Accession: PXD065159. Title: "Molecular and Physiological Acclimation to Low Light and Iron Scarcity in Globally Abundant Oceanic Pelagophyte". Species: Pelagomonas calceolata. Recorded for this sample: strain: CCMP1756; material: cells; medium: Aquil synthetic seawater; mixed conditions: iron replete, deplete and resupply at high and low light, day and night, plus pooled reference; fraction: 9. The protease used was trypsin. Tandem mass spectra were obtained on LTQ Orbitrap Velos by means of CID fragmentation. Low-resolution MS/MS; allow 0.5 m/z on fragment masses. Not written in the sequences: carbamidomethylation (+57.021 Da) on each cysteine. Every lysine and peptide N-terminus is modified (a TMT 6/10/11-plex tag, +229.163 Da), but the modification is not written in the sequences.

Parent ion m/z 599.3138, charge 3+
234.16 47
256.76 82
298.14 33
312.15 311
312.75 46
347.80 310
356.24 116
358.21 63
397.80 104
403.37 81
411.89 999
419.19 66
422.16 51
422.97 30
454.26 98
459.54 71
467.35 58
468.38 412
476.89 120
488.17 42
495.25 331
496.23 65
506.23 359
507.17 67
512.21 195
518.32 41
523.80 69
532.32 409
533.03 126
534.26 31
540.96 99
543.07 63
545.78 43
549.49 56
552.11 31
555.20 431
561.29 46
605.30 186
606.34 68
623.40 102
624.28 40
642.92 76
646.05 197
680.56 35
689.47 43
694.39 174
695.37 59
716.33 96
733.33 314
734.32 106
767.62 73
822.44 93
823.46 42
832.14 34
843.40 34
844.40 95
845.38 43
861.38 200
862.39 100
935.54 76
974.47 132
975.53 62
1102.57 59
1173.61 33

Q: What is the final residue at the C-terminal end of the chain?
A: D (aspartate).

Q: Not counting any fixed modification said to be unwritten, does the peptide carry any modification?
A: No.

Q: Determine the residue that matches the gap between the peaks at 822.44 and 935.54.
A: For a gap of 113.10, the match is leucine or isoleucine (L/I), with residue mass 113.08.

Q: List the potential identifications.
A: {"QHQAQLQQVSRED": "almost certain, 99%"}

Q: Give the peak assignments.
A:
- 419.19: y3
- 506.23: y4
- 605.30: y5
- 733.33: y6
- 861.38: y7
- 974.47: y8
- 1102.57: y9
- 358.21: b1
- 495.25: b2
- 623.40: b3
- 312.15: b3^2
- 694.39: b4
- 347.80: b4^2
- 822.44: b5
- 411.89: b5^2
- 935.54: b6
- 468.38: b6^2
- 532.32: b7^2
- 646.05: b9^2
- 689.47: b10^2
- 767.62: b11^2
- 512.21: b11^3
- 832.14: b12^2
- 555.20: b12^3
- 488.17: y4-18
- 716.33: y6-17
- 843.40: y7-18
- 844.40: y7-17
- 422.16: y7-18^2
- 467.35: a2
- 496.23: b2 isotope
- 507.17: y4 isotope
- 624.28: b3 isotope
- 695.37: b4 isotope
- 734.32: y6 isotope
- 823.46: b5 isotope
- 845.38: y7-17 isotope
- 862.39: y7 isotope
- 975.53: y8 isotope

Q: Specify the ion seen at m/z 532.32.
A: The ion observed at m/z 532.32 is b7^2. It represents the first 7 residues (QHQAQLQ), charge 2+.